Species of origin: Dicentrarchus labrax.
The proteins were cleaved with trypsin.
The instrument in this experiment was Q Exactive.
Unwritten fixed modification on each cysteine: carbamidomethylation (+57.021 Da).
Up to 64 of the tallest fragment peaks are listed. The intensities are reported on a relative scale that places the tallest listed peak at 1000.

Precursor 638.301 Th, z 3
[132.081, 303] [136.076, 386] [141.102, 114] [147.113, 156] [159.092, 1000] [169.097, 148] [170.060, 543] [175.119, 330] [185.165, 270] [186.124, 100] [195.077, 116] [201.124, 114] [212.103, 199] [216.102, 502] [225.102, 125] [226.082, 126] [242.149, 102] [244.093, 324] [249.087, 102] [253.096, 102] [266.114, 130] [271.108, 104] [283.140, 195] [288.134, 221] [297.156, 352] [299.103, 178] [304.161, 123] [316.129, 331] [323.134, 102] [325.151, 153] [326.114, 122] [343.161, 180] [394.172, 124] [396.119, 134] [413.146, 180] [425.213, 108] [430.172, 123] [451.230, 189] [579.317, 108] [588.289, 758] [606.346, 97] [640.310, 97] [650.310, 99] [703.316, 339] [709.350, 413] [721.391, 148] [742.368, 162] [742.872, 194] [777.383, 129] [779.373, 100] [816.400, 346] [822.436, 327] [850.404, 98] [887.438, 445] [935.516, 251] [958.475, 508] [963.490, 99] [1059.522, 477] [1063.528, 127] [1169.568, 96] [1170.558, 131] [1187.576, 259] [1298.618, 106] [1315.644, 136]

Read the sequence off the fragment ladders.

The precursor ion (m/z 638.301, charge 3+) has a neutral mass of 1911.881 Da.

y ladder, read from the C-terminal end, beginning with water plus a proton (19.018):
y1 175.119: +156.101 = R
y2 304.161: +129.042 = E
y3 451.230: +147.069 = F
y4 588.289: +137.059 = H
y5 703.316: +115.027 = D
y6 816.400: +113.084 = L/I
y7 887.438: +71.038 = A
y8 958.475: +71.037 = A
y9 1059.522: +101.047 = T
y10 1187.576: +128.054 = Q
y11 1315.644: +128.068 = Q
Interval from the last y ion to the full peptide (MH+): 597.24 = an unread stretch

Reading the b ions from the N-terminus, with a proton (1.007) as the start:
b2 316.129: +315.122 = a gap, perhaps E + W
b3 430.172: +114.043 = N

Between the cleavages of b 430.172 and y 1315.644, by the precursor mass: 168.08 = a gap, perhaps A + P

So far the sequence reads <315.122>N<168.08>QQTAALDHFER, with masses in place of the unread parts. I and L are not distinguished.

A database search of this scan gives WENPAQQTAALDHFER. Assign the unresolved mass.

315.122 = WE (calculated 315.122)
168.08 = PA (calculated 168.090)
The whole peptide comes to 1911.886 Da, against 1911.881 measured.

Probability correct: 0.99
Interpreted peaks: {"imm(W)": 159.092, "y4": 588.289, "y8": 958.475, "y9": 1059.522, "y7": 887.438, "PAQ internal": 297.156, "y6": 816.400, "y5": 703.316, "b2": 316.129, "y1": 175.119, "EN internal": 244.093, "y10": 1187.576, "a2": 288.134, "NP internal": 212.103, "NPA internal": 283.140, "y13++ M+1": 742.872, "y3": 451.230, "b3-NH3": 413.146, "y13++": 742.368, "PA internal": 169.097, "y11": 1315.644, "y10-NH3": 1170.558, "EN-H2O internal": 226.082, "y2": 304.161, "b3": 430.172, "PA-CO internal": 141.102, "PAQQ internal": 425.213, "y11-NH3": 1298.618, "y10-H2O": 1169.568}